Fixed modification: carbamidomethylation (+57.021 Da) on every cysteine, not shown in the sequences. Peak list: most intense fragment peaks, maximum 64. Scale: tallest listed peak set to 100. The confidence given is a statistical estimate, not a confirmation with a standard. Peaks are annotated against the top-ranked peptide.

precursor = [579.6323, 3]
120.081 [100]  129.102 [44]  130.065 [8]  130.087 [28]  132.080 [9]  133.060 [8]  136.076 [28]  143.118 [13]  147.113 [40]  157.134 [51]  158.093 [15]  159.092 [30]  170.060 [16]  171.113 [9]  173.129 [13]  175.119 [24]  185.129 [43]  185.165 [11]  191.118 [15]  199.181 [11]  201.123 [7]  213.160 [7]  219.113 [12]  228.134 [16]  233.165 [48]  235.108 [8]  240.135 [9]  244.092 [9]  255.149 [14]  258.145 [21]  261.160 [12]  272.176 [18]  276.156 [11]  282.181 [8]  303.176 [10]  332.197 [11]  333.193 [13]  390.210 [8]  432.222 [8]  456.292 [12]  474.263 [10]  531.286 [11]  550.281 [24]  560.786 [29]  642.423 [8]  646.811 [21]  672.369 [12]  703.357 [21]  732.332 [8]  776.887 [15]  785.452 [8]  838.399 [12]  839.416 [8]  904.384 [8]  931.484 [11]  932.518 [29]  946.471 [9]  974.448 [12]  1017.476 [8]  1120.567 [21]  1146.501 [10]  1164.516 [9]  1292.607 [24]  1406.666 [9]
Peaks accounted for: 120.081 is immonium F, 129.102 is y1-18, 130.087 is y1-17, 136.076 is immonium Y, 143.118 is IG-28 internal, 147.113 is y1, 157.134 is a2, 171.113 is IG internal, 185.129 is b2, 191.118 is AF-28 internal, 219.113 is AF internal, 233.165 is FI-28 internal, 258.145 is y2-18, 261.160 is FI internal, 276.156 is y2, 332.197 is b3, 560.786 is y9(2+), 646.811 is y11(2+), 703.357 is y12(2+), 776.887 is y13(2+), 1120.567 is y9, 1292.607 is y11
Proposed peptide: IAFIGDGPYREELEK (strong, 90%)
Chemical formula: C79H121N19O25; Neutral mass: 1735.875 Da; Order not shown by the fragments: I1-A2, G5-D6, G7-L13
Likely co-fragmented peptide: VQFLTDIPAR, 2+, precursor 580.33. Ions: 175.119 is y1, 228.134 is b2, 456.292 is y4, 672.369 is y6, 785.452 is y7, 932.518 is y8

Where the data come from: Derived from Glycine max. Sample details: material: leaf; setting: growth chamber, vermiculite; time: 28 days after planting. Enzyme: trypsin. Recorded on Q Exactive HF.